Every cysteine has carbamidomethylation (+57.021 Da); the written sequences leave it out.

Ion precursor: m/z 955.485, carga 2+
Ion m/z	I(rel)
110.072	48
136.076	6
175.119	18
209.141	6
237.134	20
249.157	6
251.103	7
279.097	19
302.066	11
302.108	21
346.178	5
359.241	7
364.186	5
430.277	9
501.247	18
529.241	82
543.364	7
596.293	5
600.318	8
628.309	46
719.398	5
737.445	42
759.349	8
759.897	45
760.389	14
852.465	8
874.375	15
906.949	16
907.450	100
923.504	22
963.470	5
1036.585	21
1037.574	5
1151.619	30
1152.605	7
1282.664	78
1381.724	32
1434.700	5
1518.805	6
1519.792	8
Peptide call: DYIHVMDLADGHIAALR (confident)
PTMs: none | Theoretical neutral mass: 1908.9516 Da | Intensity explained: 73% | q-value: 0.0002 | Measured neutral mass: 1908.955 Da | Order taken from the database: D1-Y2, G11-H12, A15-L16
Explained peaks: 110.072 = imm H; 136.076 = imm Y; 175.119 = y(1)+; 209.141 = int HV-CO; 237.134 = int HV; 251.103 = a(2)+; 279.097 = b(2)+; 359.241 = y(3)+; 364.186 = a(3)+; 430.277 = y(4)+; 501.247 = a(4)+; 529.241 = b(4)+; 543.364 = y(5)+; 600.318 = a(5)+; 628.309 = b(5)+; 737.445 = y(7)+; 759.349 = b(6)+; 759.897 = y(14)++; 852.465 = y(8)+; 874.375 = b(7)+; 923.504 = y(9)+; 1036.585 = y(10)+; 1151.619 = y(11)+; 1282.664 = y(12)+; 1381.724 = y(13)+

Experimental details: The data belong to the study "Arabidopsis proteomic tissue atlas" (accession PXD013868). The sample was obtained from Arabidopsis thaliana. Recorded for this sample: strain: Columbia-0; genotype: wild type. For digestion, trypsin was used. MS instrument: Q Exactive HF | fragmentation: HCD.